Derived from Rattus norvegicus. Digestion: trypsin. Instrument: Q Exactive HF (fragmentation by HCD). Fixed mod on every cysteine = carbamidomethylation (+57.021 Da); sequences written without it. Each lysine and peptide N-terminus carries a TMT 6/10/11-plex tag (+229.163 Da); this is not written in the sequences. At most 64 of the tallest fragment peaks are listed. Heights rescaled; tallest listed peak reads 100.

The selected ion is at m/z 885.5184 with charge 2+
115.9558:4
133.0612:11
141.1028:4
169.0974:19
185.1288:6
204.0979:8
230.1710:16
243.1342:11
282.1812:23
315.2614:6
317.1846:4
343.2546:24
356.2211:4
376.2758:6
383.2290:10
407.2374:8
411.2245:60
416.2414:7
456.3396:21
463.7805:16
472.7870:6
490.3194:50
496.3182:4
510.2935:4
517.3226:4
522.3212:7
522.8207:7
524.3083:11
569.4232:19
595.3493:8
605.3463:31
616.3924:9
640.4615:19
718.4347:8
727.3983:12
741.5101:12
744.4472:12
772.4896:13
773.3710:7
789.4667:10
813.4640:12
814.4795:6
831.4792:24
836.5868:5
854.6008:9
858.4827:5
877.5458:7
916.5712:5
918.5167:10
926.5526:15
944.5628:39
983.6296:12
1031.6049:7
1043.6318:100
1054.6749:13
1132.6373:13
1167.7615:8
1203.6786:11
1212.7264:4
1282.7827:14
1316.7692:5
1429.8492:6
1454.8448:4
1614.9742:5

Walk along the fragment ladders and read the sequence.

Precursor: m/z 885.5184; charge: 2+; neutral mass: 1769.022 Da.

From the C-terminus, the y series, with water plus one proton (19.018) as its origin:
y1 133.0612: +114.0434 = N
y2 204.0979: +71.0367 = A
y3 317.1846: +113.0867 = L/I
y 727.3983: +410.2137 = a gap, not read here
Remainder from the last y ion to MH+: 1042.63 = a gap, not read here

Series: b; read from: N-terminus; start: a proton (1.007):
b1 343.2546: +342.2473 = L/I with the terminal +229.16
b3 517.3226: +174.0680 = maybe S + S
b4 616.3924: +99.0698 = V
b5 744.4472: +128.0548 = Q
b6 831.4792: +87.0320 = S
b7 944.5628: +113.0836 = L/I
b8 1043.6318: +99.0690 = V

These singly charged ions give only part of the sequence: L<174.0680>VQSLV<410.2137>LAN. Read L as L or I.

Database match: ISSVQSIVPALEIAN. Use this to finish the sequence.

174.0680: SS, 174.064 by calculation
410.2137: PALE, 410.217 by calculation
The peptide's calculated mass is 1769.014 Da.

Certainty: 0.99
Interpreted peaks: y1 = 133.06, y2 = 204.10, tag ion = 230.17, int. PAL = 282.18, a1 = 315.26, y3 = 317.18, b1 = 343.25, int. LEI = 356.22, int. PALE = 411.22, b3 = 517.32, int. PALEI = 524.31, int. PALEIA = 595.35, b4 = 616.39, y7 = 727.40, b5 = 744.45, b6-H2O = 813.46, b6 = 831.48, a7 = 916.57, b7-H2O = 926.55, b7 = 944.56, b8 = 1043.63